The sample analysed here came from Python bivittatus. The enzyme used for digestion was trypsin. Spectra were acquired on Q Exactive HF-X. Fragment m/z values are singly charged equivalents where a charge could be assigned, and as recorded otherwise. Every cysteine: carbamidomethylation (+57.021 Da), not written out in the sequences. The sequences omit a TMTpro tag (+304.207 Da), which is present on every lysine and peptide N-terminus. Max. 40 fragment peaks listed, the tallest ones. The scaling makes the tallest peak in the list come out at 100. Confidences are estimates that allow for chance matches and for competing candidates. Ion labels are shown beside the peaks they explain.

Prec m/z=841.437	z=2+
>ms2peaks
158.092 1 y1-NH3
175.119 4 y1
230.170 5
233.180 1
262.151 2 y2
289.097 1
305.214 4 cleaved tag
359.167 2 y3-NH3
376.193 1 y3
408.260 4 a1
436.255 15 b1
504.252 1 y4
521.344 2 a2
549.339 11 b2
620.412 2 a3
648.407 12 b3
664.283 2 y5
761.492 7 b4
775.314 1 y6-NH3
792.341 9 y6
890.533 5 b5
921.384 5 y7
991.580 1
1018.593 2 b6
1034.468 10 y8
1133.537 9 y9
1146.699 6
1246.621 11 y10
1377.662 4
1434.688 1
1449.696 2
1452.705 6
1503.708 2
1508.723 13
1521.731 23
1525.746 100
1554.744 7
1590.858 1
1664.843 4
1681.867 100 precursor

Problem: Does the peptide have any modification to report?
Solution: No, nothing to report.

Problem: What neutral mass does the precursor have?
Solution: 1680.859 Da, where the mass equals 2 times (m/z − 1.00728).

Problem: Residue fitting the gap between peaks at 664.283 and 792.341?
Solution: Here the gap is 128.058, a match for glutamine (Q) with its residue mass of 128.059.

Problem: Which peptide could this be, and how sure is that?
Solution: MLVIEQCQNSR [0.99]